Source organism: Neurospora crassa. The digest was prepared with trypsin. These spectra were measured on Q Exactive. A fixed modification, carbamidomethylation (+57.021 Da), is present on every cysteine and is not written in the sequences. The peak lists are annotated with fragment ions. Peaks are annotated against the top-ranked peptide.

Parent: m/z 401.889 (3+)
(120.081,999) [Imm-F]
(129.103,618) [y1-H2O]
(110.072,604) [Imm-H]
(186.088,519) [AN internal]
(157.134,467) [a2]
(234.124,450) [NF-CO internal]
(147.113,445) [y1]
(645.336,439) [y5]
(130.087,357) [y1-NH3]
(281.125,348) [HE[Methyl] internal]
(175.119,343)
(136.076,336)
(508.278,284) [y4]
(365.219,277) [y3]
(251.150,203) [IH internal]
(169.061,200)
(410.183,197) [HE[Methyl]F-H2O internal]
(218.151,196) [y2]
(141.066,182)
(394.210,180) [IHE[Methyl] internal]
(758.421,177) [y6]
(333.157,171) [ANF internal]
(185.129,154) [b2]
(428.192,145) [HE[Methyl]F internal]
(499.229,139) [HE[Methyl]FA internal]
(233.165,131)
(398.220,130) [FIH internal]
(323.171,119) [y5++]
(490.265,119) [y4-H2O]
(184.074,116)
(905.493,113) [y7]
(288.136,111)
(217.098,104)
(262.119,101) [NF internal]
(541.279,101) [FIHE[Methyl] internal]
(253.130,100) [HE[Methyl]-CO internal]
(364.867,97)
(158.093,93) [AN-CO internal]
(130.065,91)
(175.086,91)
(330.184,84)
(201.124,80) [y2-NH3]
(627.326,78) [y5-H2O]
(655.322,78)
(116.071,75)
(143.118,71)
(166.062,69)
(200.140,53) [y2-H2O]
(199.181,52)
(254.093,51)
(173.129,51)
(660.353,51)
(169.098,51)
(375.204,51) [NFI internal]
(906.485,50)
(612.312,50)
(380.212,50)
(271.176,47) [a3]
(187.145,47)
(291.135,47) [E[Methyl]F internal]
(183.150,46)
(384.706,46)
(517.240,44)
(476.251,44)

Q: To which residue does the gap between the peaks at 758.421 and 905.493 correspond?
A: That is a gap of 147.072, so it matches phenylalanine (F) (residue mass 147.068).

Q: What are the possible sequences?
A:
  LANFIHE[Methyl]FAK (prob. 90%)

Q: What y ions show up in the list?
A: y1, y2, y3, y4, y5, y6 and y7.

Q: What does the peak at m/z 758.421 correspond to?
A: m/z 758.421 represents y6, namely the last 6 residues (IHEFAK), charge 1+.